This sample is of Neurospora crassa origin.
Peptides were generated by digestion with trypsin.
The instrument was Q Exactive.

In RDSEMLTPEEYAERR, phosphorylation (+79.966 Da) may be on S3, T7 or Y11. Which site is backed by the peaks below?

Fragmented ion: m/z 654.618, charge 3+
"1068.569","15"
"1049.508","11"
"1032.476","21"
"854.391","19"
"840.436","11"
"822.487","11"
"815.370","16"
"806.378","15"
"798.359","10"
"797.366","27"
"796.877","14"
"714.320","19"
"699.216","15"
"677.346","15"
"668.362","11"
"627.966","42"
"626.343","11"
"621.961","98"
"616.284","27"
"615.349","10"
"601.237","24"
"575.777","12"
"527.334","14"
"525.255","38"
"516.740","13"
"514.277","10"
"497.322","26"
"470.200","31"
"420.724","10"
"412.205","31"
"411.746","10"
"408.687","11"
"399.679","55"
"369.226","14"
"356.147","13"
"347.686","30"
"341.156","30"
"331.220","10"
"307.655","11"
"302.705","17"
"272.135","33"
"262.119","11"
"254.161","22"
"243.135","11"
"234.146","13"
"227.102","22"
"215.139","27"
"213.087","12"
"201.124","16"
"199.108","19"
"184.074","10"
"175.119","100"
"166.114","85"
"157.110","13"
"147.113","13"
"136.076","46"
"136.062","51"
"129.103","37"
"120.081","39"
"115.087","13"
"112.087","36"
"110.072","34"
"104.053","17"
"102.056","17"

Fits S3, not T7: y9++ at 575.777 and b5+ at 699.216. The ion evidence from y5++ at 347.686, y6++ at 412.205 and y8++ at 525.255 matches a modified S3 and not a modification on Y11. The modification resides on S3; written in full, RDS(+79.97)EMLTPEEYAERR.

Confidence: 99%
Annotation:
* 175.119 = y1+
* 621.961 = parent-H3PO4+++
* 166.114 = y2++
* 136.076 = immonium Y
* 525.255 = y8++
* 112.087 = immonium R-NH3
* 272.135 = b2+
* 412.205 = y6++
* 470.200 = b4-H3PO4+
* 347.686 = y5++
* 341.156 = b3-H3PO4+
* 215.139 = int. LT
* 601.237 = b5-H3PO4+
* 227.102 = int. PE
* 1032.476 = y8-NH3+
* 199.108 = int. TP
* 714.320 = b6-H3PO4+
* 854.391 = y14-H3PO4++
* 104.053 = immonium M
* 102.056 = immonium E
* 815.370 = b7-H3PO4+
* 699.216 = b5+
* 806.378 = y6-NH3+
* 796.877 = y13-H3PO4++
* 516.740 = y8-NH3++
* 356.147 = int. PEE
* 157.110 = y1-H2O+
* 575.777 = y9++
* 1049.508 = y8+
* 331.220 = y2+
* 514.277 = y4-NH3+